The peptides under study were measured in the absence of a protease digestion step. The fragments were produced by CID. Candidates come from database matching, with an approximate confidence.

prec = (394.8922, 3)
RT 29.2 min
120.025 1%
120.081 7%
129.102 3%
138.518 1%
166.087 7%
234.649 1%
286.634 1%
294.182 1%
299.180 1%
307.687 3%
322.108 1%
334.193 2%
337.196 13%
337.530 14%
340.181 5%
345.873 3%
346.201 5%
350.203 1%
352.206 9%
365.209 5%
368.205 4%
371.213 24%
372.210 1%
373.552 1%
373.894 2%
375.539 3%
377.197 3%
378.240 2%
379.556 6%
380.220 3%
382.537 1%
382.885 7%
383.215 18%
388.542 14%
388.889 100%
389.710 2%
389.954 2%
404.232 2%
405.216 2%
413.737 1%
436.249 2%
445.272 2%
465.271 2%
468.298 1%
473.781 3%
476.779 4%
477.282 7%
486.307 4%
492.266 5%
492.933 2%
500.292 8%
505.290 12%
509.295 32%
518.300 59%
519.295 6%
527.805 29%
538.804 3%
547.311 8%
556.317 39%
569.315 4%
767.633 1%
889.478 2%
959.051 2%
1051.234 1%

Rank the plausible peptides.
1. AGTKKQFQKF, 0.99

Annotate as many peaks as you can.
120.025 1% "?"
120.081 7% "Imm-F"
129.102 3% "?"
138.518 1% "?"
166.087 7% "y1"
234.649 1% "b5-H2O++"
286.634 1% "?"
294.182 1% "y2"
299.180 1% "?"
307.687 3% "b6++"
322.108 1% "?"
334.193 2% "?"
337.196 13% "?"
337.530 14% "?"
340.181 5% "?"
345.873 3% "?"
346.201 5% "?"
350.203 1% "?"
352.206 9% "y8+++"
365.209 5% "?"
368.205 4% "?"
371.213 24% "y9+++"
372.210 1% "b7-H2O++"
373.552 1% "?"
373.894 2% "?"
375.539 3% "?"
377.197 3% "?"
378.240 2% "?"
379.556 6% "?"
380.220 3% "?"
382.537 1% "?"
382.885 7% "?"
383.215 18% "?"
388.542 14% "?"
388.889 100% "parent-H2O+++"
389.710 2% "?"
389.954 2% "?"
404.232 2% "y3-H2O"
405.216 2% "y3-NH3"
413.737 1% "?"
436.249 2% "b8-H2O++"
445.272 2% "?"
465.271 2% "?"
468.298 1% "b5-H2O"
473.781 3% "?"
476.779 4% "?"
477.282 7% "y7++"
486.307 4% "b5"
492.266 5% "?"
492.933 2% "?"
500.292 8% "b9-H2O++"
505.290 12% "?"
509.295 32% "b9++"
518.300 59% "?"
519.295 6% "y8-NH3++"
527.805 29% "y8++"
538.804 3% "?"
547.311 8% "y9-H2O++"
556.317 39% "y9++"
569.315 4% "y4"
767.633 1% "?"
889.478 2% "b8"
959.051 2% "?"
1051.234 1% "?"